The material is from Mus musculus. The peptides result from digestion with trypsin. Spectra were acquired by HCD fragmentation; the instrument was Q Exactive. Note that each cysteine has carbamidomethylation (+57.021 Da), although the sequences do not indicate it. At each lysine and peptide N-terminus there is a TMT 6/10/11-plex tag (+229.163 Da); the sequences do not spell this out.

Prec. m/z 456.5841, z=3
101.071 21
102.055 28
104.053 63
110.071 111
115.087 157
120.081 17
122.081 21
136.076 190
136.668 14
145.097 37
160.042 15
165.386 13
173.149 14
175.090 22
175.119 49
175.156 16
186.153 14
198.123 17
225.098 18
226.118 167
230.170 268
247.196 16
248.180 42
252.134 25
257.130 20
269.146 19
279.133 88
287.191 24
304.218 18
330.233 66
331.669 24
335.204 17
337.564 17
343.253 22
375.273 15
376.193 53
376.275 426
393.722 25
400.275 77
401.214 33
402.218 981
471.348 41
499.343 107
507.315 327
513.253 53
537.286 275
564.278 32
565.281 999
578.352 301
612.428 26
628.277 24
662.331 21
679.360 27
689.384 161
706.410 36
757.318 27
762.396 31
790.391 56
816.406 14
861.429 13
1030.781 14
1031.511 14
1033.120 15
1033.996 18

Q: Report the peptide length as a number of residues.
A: Residue count: 8.

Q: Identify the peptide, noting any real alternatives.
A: GDYPQAMK, 0.99

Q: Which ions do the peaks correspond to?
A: immonium Q at 101.071 | immonium M at 104.053 | immonium Y at 136.076 | int. PQ-CO at 198.123 | int. PQ at 226.118 | cleaved tag at 230.170 | b(1) at 287.191 | y(1) at 376.275 | y(5)-NH3^2 at 393.722 | b(2) at 402.218 | y(2) at 507.315 | a(3) at 537.286 | b(3) at 565.281 | y(3) at 578.352 | b(4) at 662.331 | y(4)-NH3 at 689.384 | y(4) at 706.410 | a(5) at 762.396 | b(5) at 790.391 | b(6) at 861.429
Another precursor seems to contribute: LGVIEDHSNR (3+), giving y(1) at 175.119 | y(3) at 376.193 | b(2) at 400.275 | b(3) at 499.343 | y(4) at 513.253 | b(4) at 612.428 | y(5) at 628.277 | y(6) at 757.318